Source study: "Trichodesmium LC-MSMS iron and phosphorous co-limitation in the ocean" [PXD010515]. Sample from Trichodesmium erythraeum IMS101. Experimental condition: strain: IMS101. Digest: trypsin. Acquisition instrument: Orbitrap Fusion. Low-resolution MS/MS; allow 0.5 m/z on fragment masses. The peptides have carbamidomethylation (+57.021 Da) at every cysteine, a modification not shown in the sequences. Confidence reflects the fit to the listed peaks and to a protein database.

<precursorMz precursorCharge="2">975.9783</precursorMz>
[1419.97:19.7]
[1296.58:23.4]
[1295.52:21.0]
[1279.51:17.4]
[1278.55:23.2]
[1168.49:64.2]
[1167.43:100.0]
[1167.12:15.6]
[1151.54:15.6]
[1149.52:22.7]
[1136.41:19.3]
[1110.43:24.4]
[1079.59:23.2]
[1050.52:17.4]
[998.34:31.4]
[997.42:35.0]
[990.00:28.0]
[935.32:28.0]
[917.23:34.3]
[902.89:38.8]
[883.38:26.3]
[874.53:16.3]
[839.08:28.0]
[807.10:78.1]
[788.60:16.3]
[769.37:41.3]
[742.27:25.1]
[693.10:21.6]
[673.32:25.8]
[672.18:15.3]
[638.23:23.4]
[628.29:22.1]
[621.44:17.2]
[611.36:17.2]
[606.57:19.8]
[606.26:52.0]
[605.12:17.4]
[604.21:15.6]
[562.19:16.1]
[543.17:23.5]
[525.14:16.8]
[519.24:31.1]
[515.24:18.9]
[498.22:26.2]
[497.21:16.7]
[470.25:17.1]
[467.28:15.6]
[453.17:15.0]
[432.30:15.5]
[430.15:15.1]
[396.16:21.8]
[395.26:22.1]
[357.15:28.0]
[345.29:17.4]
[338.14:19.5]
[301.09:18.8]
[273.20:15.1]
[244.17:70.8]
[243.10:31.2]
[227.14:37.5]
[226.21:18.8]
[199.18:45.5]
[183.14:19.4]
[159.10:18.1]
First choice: ILENWQGINNYSSSTPK
Est. probability: 0.99
Modified residues: none
Calculated monoisotopic mass: 1949.9483 Da
Mass error: -3.2 ppm
Intensity explained: 47%
Cleavages seen: 13 of 16
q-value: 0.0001
Organism: Trichodesmium erythraeum
Observed mass: 1949.942 Da
Residues the ladder does not order: E3-N4, P16-K17
Matched peaks: 159.10 is immonium W | 199.18 is a2 | 226.21 is y2-H2O | 227.14 is b2 | 244.17 is y2 | 338.14 is b3-H2O | 345.29 is y3 | 432.30 is y4 | 453.17 is b4-NH3 | 470.25 is b4 | 519.24 is y5 | 606.26 is y6 | 628.29 is a5 | 638.23 is b5-H2O | 769.37 is y7 | 883.38 is y8 | 997.42 is y9 | 1050.52 is b9-H2O | 1110.43 is y10 | 1149.52 is y11-H2O | 1167.43 is y11 | 1168.49 is y11 13C | 1278.55 is y12-NH3 | 1279.51 is y12-NH3 13C | 1295.52 is y12